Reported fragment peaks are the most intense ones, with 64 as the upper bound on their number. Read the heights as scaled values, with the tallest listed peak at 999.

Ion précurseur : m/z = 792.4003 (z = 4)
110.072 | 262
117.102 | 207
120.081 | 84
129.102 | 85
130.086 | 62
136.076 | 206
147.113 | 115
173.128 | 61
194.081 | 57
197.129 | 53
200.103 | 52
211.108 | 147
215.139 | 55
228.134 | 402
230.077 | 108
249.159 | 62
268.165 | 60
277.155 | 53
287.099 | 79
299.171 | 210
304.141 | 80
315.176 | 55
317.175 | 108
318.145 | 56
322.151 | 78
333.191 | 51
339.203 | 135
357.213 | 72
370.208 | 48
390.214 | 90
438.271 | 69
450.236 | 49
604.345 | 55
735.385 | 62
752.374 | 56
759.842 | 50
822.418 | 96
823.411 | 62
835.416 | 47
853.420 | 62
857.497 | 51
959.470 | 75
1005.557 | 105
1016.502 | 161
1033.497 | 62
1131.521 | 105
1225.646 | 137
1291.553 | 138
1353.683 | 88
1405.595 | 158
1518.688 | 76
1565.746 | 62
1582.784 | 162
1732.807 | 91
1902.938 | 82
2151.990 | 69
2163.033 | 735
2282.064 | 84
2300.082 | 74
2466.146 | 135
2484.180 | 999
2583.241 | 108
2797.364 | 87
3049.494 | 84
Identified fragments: 110.072 [Imm-H], 129.102 [y1-H2O], 130.086 [y1-NH3], 136.076 [Imm-Y], 147.113 [y1], 197.129 [internal-VP], 200.103 [internal-QA], 211.108 [b2-NH3], 215.139 [internal-LT], 228.134 [b2], 299.171 [b3], 304.141 [internal-PSH-H2O], 318.145 [internal-PYG], 322.151 [internal-PSH], 333.191 [y2], 357.213 [internal-AALT], 370.208 [b4], 390.214 [y3], 604.345 [y5], 735.385 [y6], 759.842 [y13²⁺], 822.418 [y7], 959.470 [y8], 1016.502 [y9], 1033.497 [y18²⁺], 1131.521 [y10], 1291.553 [y11], 1405.595 [y12], 1518.688 [y13], 1732.807 [y15], 2163.033 [y19], 2282.064 [y20-H2O], 2300.082 [y20], 2466.146 [y22-H2O], 2484.180 [y22], 2583.241 [y23], 2797.364 [y25], 3049.494 [y28-H2O]
Potential peptides:
1. VQAALTVPSHPYGITLLNC[Carbamidomethyl]DGHSMTLGWK, 99%
Molecular formula: C141H220N38O41S2 | Calculated mass: 3165.5740 Da | Precursor mass error: -0.6 ppm | Intensity explained: 72% | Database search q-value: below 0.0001 | From protein: Myomesin 2 (Myom2, Q14BI5) | Species: Mus musculus | Measured neutral mass: 3165.572 Da

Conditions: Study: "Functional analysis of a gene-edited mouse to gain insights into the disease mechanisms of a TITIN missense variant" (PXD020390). Sampled organism(s): Mus musculus. Heart proteins fractionated into myofilament and cytoplasmic fractions; digestion on S-Trap 96-well plates following the manufacturer's protocol; LC-MS/MS on a Q Exactive. Sample details: material: heart. Proteolysis was carried out with trypsin. Data acquired on Q Exactive.